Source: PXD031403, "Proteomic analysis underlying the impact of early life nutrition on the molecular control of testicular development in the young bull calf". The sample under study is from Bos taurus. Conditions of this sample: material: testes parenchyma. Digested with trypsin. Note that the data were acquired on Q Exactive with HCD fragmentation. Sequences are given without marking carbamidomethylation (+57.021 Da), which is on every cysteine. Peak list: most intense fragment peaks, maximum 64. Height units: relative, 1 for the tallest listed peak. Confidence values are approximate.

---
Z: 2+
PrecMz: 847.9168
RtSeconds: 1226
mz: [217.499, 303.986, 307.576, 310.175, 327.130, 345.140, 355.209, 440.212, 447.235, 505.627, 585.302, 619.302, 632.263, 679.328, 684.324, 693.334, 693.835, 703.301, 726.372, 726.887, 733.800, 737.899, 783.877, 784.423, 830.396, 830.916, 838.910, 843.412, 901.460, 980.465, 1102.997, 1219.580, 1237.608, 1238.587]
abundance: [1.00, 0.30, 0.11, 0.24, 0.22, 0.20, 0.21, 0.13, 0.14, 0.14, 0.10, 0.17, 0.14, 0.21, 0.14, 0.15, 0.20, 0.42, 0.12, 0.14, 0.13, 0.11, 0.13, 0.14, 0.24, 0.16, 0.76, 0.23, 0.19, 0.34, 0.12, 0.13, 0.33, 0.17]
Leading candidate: ENTLGTVHTHSAHYK (0.99)
PTMs: none
Precursor mass error: +1.1 ppm
Intensity explained: 46%
Cleavages seen: 7 of 14
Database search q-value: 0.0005
Residues whose order the peaks leave open: E1-N2, G5-V7, T9-A12, Y14-K15
Peak annotations: 310.175 -> y2+; 327.130 -> b3-H2O+; 345.140 -> b3+; 440.212 -> b4-H2O+; 447.235 -> y3+; 619.302 -> y11++; 684.324 -> b13-H2O++; 693.334 -> b13++; 693.835 -> b13++ isotope; 726.372 -> y13++; 838.910 -> parent-H2O++; 843.412 -> y7+; 980.465 -> y8+; 1219.580 -> y11-H2O+; 1237.608 -> y11+